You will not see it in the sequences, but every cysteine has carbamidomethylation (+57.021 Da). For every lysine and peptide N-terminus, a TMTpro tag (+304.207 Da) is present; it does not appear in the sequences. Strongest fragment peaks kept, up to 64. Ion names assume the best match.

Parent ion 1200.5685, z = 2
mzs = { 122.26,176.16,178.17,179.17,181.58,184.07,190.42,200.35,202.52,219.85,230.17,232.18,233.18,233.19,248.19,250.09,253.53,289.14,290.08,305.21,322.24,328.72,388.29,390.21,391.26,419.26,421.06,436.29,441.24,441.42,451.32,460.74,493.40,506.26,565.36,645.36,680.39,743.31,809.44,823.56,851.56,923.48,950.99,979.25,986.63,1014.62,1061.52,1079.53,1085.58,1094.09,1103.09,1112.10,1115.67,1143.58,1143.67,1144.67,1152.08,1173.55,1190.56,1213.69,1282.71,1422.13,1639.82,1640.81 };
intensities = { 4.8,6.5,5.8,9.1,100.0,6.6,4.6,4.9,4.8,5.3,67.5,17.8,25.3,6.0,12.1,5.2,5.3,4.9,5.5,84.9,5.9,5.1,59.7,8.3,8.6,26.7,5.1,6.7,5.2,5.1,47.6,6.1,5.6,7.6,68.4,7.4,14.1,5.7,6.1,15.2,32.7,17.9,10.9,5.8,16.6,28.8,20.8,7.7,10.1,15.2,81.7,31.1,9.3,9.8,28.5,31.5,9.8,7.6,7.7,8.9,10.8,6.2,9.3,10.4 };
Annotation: intact tag 305.21; a1+ 391.26; b1+ 419.26; y1+ 451.32; y2+ 565.36; y3+ 680.39; y4+ 809.44; a2+ 823.56; b2+ 851.56; y5+ 923.48; a3+ 986.63; b3+ 1014.62; a4+ 1115.67; b4+ 1143.67; b4+ iso1 1144.67
Matches:
1. NKYES(+79.97)S(+79.97)NEDNK 98%
Mods: phosphorylation on S5 and phosphorylation on S6; Molecular formula: C77[13C]21H159N19[15N]6O39P2; Calculated monoisotopic mass: 2399.1229 Da; Share of listed intensity explained: 38%; Backbone bonds with an ion: 9 of 10; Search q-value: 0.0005; Protein: Uncharacterized protein (PF3D7_1206300, A0A143ZZM5); Precursor neutral mass: 2399.122 Da; Order not fixed by the main ion series: none

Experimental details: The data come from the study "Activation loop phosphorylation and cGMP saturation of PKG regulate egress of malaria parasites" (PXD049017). The biological source of the sample is Plasmodium falciparum 3D7. Experimental condition: strain: 3D7; material: schizonts; treatment: compound 2 for 2 h then washout for 15 min; extract: phosphopeptides (SMOAC TiO2 and Fe-NTA), high pH reversed-phase fraction; tmt mix: PKG-GFP control, pkg T695A and pkg T695E lines (rapamycin treated), 3 biological x 2 technical replicates; fraction: 4. Cleaved with trypsin. Data were collected with HCD fragmentation on Orbitrap Eclipse.